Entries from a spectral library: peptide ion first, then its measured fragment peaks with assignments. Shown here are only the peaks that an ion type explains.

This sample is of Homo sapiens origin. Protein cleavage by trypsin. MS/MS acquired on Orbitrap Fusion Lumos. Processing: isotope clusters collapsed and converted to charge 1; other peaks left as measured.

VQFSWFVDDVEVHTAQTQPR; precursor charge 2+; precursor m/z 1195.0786
1927.95 → 17 <y16> | 1741.87 → 63 <y15> | 1594.80 → 83 <y14>
1576.78 → 7 <y14-H2O> | 1495.73 → 100 <y13> | 1478.71 → 8 <y13-NH3>
1380.70 → 60 <y12> | 1363.67 → 6 <y12-NH3> | 1265.67 → 72 <y11>
1166.60 → 59 <y10> | 1148.59 → 7 <y10-H2O> | 1037.56 → 57 <y9>
938.49 → 84 <y8> | 921.47 → 10 <y8-NH3> | 920.48 → 6 <y8-H2O>
894.46 → 6 <b7> | 801.43 → 50 <y7> | 778.37 → 6 <b6-NH3>
777.38 → 6 <b6-H2O> | 700.38 → 28 <y6> | 630.31 → 13 <b5-H2O>
629.34 → 15 <y5> | 549.25 → 6 <int QFSW> | 501.28 → 13 <y4>
477.20 → 7 <int FVDD> | 462.24 → 9 <b4> | 444.23 → 9 <b4-H2O>
421.19 → 27 <int FSW> | 403.18 → 25 <int FSW-H2O> | 400.23 → 10 <y3>
375.21 → 19 <b3> | 363.17 → 7 <int QFS> | 345.16 → 13 <int QFS-H2O>
334.16 → 6 <int WF> | 330.13 → 5 <int VDD> | 306.16 → 7 <int WF-CO>
276.14 → 11 <int QF> | 274.12 → 16 <int SW> | 272.17 → 16 <y2>
256.11 → 5 <int SW-H2O> | 255.15 → 9 <y2-NH3> | 246.12 → 6 <int SW-CO>
235.11 → 5 <int FS> | 228.14 → 66 <b2> | 211.11 → 16 <b2-NH3>
175.12 → 5 <y1> | 159.09 → 27 <imm(W)> | 120.08 → 11 <imm(F)>
Est. probability: 99%